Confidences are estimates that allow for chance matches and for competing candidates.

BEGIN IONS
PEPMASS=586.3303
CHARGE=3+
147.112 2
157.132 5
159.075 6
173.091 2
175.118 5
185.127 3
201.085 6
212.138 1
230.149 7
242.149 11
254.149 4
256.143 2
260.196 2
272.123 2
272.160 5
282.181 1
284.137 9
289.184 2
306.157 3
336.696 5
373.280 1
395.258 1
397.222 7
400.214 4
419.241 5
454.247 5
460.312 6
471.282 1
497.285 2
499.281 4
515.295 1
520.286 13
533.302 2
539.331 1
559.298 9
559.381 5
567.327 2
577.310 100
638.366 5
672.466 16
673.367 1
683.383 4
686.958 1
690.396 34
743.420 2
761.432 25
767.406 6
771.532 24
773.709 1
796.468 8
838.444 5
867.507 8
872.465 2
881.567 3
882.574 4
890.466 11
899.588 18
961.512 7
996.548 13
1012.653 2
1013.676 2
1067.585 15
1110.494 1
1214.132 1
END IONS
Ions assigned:
ion	m/z
internal LA-CO	157.132
internal GT	159.075
internal AE-CO	173.091
y1	175.118
internal LA	185.127
internal AE	201.085
b2-H2O	212.138
b2	230.149
internal GLA	242.149
internal LGT-H2O	254.149
internal PW-CO	256.143
internal AEA	272.123
internal LGT	272.160
internal PW	284.137
y2	306.157
y6-H2O++	336.696
internal PWI	397.222
y3	419.241
y4	520.286
y5-H2O	559.298
internal PWIGL	567.327
y5	577.310
internal PWIGLA	638.366
y6-NH3	673.367
b6	683.383
y6	690.396
y7-H2O	743.420
y7	761.432
b7	796.468
b8	867.507
y8-H2O	872.465
y8	890.466
y9	961.512
b9	996.548
b10	1067.585
Ranking:
- TKPWIGLAEALGTLMR, probability 99%
Molecular formula: C80H133N21O21S
Matched intensity: 73%
Backbone bonds with an ion: 11 of 15
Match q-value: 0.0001
Neutral mass: 1755.969 Da

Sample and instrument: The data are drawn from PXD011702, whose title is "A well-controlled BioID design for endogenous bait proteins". Biological source: Homo sapiens. Sample details: strain: HCT116; material: cells; treatment: doxorubicin and biotin; dose: doxorubicin 1 µM; biotin 50 µM; time: 24 h; medium: McCoy's 5A with dialyzed FBS; extract: streptavidin enrichment of biotinylated proteins. Proteins were digested with trypsin. Instrument: Q Exactive. These are deconvoluted peaks, so an ion of higher charge, the precursor included, can appear at its 1+ m/z.